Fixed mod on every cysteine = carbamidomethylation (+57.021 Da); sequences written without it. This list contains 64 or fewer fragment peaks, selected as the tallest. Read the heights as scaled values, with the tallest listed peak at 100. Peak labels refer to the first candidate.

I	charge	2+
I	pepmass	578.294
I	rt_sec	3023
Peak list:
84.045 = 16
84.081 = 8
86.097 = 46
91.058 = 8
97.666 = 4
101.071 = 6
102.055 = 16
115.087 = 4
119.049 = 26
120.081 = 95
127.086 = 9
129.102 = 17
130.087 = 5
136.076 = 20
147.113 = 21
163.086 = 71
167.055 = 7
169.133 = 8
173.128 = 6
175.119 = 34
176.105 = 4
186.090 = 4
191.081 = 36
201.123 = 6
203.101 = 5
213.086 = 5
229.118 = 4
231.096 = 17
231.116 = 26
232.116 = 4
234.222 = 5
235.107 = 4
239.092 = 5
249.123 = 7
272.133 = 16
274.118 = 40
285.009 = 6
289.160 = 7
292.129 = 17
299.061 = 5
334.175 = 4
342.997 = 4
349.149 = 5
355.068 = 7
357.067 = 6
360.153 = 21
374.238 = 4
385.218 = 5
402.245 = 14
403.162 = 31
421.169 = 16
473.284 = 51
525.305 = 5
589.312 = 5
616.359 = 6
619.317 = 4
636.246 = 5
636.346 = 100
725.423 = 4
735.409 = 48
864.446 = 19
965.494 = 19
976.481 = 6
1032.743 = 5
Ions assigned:
175.119  y1
289.160  y2
402.245  y3
473.284  y4
636.346  y5
735.409  y6
864.446  y7
965.494  y8
191.081  b1
292.129  b2
421.169  b3
272.133  y2-NH3
385.218  y3-NH3
619.317  y5-NH3
274.118  b2-H2O
403.162  b3-H2O
163.086  a1
201.123  int EV-CO
203.101  int TE-CO
213.086  int TE-H2O
229.118  int EV
231.096  int TE
235.107  int YA
334.175  int VYA
84.045  immonium E-H2O
86.097  immonium L/I
102.055  immonium E
120.081  immonium F
136.076  immonium Y
Proposed sequence: (+43.01)-FTEVYAINR
Conf.: 99%
Other contenders: none
Elemental formula: C52H78N14O16
Calculated mass: 1154.5720 Da
Intensity explained: 73%
Backbone bonds with an ion: 8 of 8
Source protein: Periplakin (PPL, O60437)
Protein positions: 846-854
Organism: Homo sapiens
Residues the ladder does not order: none

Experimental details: The sample comes from Homo sapiens. Conditions of this sample: material: lung tissue; clinical group: adjacent non-tumor lung; method: label-free LC-MS/MS, Q Exactive, basic reversed-phase fractionation; fraction: bRPLC fraction 07. Enzyme: trypsin. Ions fragmented via HCD.